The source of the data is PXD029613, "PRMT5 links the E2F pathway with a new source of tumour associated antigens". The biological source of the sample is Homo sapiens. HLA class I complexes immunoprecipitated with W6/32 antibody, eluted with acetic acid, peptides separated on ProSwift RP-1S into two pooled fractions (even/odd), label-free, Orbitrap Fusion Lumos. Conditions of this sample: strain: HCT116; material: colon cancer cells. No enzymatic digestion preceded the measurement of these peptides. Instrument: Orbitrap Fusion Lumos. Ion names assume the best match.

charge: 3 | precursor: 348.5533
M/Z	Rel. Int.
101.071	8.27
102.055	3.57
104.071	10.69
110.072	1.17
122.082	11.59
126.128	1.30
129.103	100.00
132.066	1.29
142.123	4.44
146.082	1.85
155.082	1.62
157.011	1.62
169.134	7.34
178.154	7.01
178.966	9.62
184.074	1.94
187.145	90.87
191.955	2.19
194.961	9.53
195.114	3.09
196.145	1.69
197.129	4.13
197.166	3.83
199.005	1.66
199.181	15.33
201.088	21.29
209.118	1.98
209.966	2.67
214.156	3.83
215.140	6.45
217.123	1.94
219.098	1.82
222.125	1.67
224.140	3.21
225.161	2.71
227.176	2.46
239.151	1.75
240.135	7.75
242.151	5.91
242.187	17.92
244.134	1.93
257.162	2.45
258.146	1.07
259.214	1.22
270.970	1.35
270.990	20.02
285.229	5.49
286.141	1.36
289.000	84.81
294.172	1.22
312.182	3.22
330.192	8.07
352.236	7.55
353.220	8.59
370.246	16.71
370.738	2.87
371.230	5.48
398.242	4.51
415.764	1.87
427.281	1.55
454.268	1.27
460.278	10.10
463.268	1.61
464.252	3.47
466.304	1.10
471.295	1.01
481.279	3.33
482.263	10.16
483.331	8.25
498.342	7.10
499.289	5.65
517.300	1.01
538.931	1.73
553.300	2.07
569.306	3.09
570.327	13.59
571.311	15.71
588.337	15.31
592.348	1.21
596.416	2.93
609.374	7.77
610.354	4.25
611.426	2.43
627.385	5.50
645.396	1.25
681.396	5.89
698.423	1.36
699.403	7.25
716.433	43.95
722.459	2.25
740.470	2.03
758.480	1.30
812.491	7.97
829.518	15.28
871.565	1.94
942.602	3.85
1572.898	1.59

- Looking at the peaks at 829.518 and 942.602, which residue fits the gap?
  A gap of 113.084 fits leucine or isoleucine (L/I), residue mass 113.084.

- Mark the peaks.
  - 219.10: y2 +EA
- 460.28: y4 +LK
- 588.34: y5 +Q
- 716.43: y6 +K
- 829.52: y7 +L
- 942.60: y8 +L
- 215.14: b2 +TL
- 201.09: y2-H2O
- 570.33: y5-H2O
- 571.31: y5-NH3
- 698.42: y6-H2O
- 699.40: y6-NH3
- 812.49: y7-NH3
- 197.13: b2-H2O
- 187.15: a2
- 353.22: internal LKE-H2O
- 370.25: internal LKQ
- 371.23: internal LKE
- 483.33: internal LLKQ
- 498.34: internal KQLK
- 499.29: internal QLKE
- 101.07: immonium Q
- 102.06: immonium E

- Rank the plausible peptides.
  {"TLLKQLKEA": "99%"}

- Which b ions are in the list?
  b2.

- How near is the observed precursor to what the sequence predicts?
  The computed m/z is 348.5535; the error is therefore -0.5 ppm.